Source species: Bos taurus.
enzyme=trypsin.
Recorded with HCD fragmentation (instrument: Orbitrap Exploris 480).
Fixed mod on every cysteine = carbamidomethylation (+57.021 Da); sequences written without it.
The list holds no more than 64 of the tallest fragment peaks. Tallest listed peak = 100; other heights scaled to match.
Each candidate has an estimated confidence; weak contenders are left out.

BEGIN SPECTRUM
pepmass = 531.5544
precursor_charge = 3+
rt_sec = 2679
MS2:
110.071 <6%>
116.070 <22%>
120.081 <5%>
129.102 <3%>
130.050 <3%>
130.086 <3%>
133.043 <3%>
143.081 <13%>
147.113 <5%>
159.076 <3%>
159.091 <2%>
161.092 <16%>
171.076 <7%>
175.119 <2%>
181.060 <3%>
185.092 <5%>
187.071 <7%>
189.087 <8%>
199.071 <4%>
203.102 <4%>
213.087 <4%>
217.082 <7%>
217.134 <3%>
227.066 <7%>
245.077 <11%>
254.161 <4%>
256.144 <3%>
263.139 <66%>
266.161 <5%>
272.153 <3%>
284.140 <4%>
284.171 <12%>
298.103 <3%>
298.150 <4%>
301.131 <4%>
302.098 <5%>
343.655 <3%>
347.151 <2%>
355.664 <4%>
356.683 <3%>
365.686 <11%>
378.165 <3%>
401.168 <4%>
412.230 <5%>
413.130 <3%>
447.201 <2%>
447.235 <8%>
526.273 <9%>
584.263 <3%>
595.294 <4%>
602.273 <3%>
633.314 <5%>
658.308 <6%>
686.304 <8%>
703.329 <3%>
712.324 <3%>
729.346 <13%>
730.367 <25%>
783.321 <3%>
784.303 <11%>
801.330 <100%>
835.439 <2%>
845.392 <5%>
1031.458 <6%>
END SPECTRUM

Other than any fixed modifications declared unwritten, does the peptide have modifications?
None to report.

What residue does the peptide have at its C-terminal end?
Lysine [K].

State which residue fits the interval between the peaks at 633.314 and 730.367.
The observed gap, 97.053, agrees with the residue mass of proline (P), 97.053.

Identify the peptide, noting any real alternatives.
STEDEGEDPWYHK
Certainty: 99%
Lower-ranked matches: n/a

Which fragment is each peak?
imm(H) 110.071; y1-H2O 129.102; y1-NH3 130.086; y1 147.113; imm(W) 159.091; a2 161.092; b2-H2O 171.076; b2 189.087; y2-H2O 266.161; y2 284.171; int(DEG) 302.098; y5++ 365.686; int(PWY) 447.201; y3 447.235; int(PWYH) 584.263; y4 633.314; y5 730.367; y6 845.392; y8 1031.458

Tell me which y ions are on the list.
y1, y2, y3, y4, y5, y6 and y8.

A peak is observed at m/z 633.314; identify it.
The peak at m/z 633.314 is assigned to y4, which represents the last 4 residues (WYHK), charge 1+.